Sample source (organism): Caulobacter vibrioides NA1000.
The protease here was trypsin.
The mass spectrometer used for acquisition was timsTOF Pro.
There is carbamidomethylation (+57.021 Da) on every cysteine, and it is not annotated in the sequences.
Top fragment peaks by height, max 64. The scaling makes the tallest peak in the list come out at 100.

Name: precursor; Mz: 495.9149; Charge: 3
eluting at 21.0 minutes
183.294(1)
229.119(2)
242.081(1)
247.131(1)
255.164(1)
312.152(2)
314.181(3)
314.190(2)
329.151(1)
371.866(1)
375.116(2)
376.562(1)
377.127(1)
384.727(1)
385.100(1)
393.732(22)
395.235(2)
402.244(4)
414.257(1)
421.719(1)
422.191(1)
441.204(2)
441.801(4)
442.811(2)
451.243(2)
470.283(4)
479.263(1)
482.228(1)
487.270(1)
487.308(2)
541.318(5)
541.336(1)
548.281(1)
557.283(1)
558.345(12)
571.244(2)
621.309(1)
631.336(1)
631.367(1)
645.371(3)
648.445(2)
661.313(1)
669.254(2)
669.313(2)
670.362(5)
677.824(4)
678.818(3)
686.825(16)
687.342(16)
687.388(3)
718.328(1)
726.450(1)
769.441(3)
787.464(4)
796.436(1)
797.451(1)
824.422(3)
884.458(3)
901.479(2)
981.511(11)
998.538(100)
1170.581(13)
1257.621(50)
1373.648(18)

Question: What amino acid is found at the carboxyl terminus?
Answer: Arginine, written R.

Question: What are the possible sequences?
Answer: LDSGDPDVEAGVRR
Conf.: firm, 99%
Alternatives: none found

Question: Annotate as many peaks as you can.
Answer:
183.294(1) unknown
229.119(2) b2
242.081(1) unknown
247.131(1) unknown
255.164(1) unknown
312.152(2) internal PDV
314.181(3) unknown
314.190(2) y2-NH3
329.151(1) unknown
371.866(1) unknown
375.116(2) internal DSGD
376.562(1) unknown
377.127(1) unknown
384.727(1) y7-H2O²⁺
385.100(1) unknown
393.732(22) y7²⁺
395.235(2) unknown
402.244(4) unknown
414.257(1) unknown
421.719(1) unknown
422.191(1) unknown
441.204(2) unknown
441.801(4) unknown
442.811(2) unknown
451.243(2) y8²⁺
470.283(4) y4-NH3
479.263(1) unknown
482.228(1) unknown
487.270(1) unknown
487.308(2) y4
541.318(5) y5-NH3
541.336(1) unknown
548.281(1) y10-H2O²⁺
557.283(1) y10²⁺
558.345(12) y5
571.244(2) unknown
621.309(1) unknown
631.336(1) unknown
631.367(1) unknown
645.371(3) unknown
648.445(2) unknown
661.313(1) unknown
669.254(2) unknown
669.313(2) unknown
670.362(5) y6-NH3
677.824(4) y13-H2O²⁺
678.818(3) unknown
686.825(16) y13²⁺
687.342(16) unknown
687.388(3) y6
718.328(1) unknown
726.450(1) unknown
769.441(3) unknown
787.464(4) unknown
796.436(1) unknown
797.451(1) unknown
824.422(3) unknown
884.458(3) y8-NH3
901.479(2) y8
981.511(11) y9-NH3
998.538(100) y9
1170.581(13) y11
1257.621(50) y12
1373.648(18) unknown

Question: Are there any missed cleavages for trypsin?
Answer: The peptide has 1, after R13.

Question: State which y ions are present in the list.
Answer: y4, y5, y6, y7, y8, y9, y10, y11, y12 and y13.